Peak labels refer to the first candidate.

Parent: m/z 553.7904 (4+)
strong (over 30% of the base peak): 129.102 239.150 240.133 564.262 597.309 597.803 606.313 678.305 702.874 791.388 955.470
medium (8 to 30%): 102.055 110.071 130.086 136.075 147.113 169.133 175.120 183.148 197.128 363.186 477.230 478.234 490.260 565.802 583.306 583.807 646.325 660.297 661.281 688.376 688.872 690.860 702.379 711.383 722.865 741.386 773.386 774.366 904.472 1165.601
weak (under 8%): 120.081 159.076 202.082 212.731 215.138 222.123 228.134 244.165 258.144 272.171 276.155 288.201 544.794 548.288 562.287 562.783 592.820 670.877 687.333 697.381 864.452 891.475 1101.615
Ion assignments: 102.055 [Imm-E], 120.081 [b(2)-H2O(2+)], 129.102 [y(1)-H2O], 130.086 [y(1)-NH3], 147.113 [y(1)], 169.133 [internal-PV-CO], 197.128 [internal-PV], 202.082 [internal-NS], 228.134 [internal-LN], 239.150 [b(2)-H2O], 240.133 [b(2)-NH3], 258.144 [y(2)-H2O], 276.155 [y(2)], 363.186 [y(3)], 477.230 [y(4)], 478.234 [b(8)-NH3(2+)], 562.287 [b(10)-NH3(2+)], 564.262 [y(5)], 597.309 [b(11)-H2O(2+)], 597.803 [b(11)-NH3(2+)], 606.313 [b(11)(2+)], 660.297 [y(6)-H2O], 661.281 [y(6)-NH3], 678.305 [y(6)], 702.379 [b(13)-H2O(2+)], 702.874 [b(13)-NH3(2+)], 711.383 [b(13)(2+)], 774.366 [y(7)-NH3], 791.388 [y(7)], 904.472 [y(8)], 955.470 [b(8)-NH3]
Peptide candidates:
#1 QKPVEM[Oxidation]SRPAAPLLNSNSEK (prob. 90%)
PTMs: oxidation on M6
Chemical formula: C93H158N28O32S
Theoretical neutral mass: 2211.1318 Da
Mass error: +0.3 ppm
Intensity explained: 76%
Bonds covered: 9 of 19
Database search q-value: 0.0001
Protein: Platelet endothelial cell adhesion molecule (Pecam1, Q08481)
Taxon: Mus musculus
Residues the ladder does not order: Q1-A11

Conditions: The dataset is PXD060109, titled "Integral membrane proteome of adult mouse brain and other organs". The sample was obtained from Mus musculus. Conditions of this sample: genotype: wild type; material: spleen; extract: integral membrane fraction (carbonate-extracted); time: adult. The proteins underwent trypsin digestion.